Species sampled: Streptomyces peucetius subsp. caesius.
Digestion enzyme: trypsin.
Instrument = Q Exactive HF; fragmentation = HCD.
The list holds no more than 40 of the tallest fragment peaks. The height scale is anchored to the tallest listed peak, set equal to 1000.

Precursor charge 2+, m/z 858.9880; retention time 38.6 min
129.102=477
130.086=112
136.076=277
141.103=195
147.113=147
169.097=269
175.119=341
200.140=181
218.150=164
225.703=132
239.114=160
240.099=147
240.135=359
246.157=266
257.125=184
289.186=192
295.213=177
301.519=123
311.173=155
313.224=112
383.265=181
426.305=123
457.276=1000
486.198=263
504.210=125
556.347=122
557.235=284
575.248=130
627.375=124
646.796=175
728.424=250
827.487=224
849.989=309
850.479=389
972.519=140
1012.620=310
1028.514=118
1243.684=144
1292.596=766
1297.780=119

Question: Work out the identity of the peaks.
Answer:
y1-H2O+: 129.102
y1-NH3+: 130.086
imm Y: 136.076
internal PA-CO: 141.103
y1+: 147.113
internal PA: 169.097
y2-H2O+: 200.140
y2+: 218.150
b2-H2O+: 239.114
b2-NH3+: 240.099
internal PAA: 240.135
b2+: 257.125
y3+: 289.186
internal PAAA: 311.173
y5+: 457.276
b4-NH3+: 504.210
b5-NH3+: 575.248
y7+: 627.375
y8+: 728.424
y9+: 827.487
parent-H2O++: 849.989
parent-NH3++: 850.479
b8-NH3+: 972.519
y10+: 1012.620
b11-NH3+: 1243.684
y13+: 1297.780

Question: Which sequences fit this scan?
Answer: QQYTAIK[Carbamidomethyl]VTGIPAAAK
Confidence in the match: 0.90

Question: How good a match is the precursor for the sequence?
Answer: Referenced to the computed m/z of 858.9858, the error is +2.6 ppm.

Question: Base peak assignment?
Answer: m/z 457.276 is due to y5+, that is, the last 5 residues (PAAAK), charge 1+.

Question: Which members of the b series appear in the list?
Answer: b2.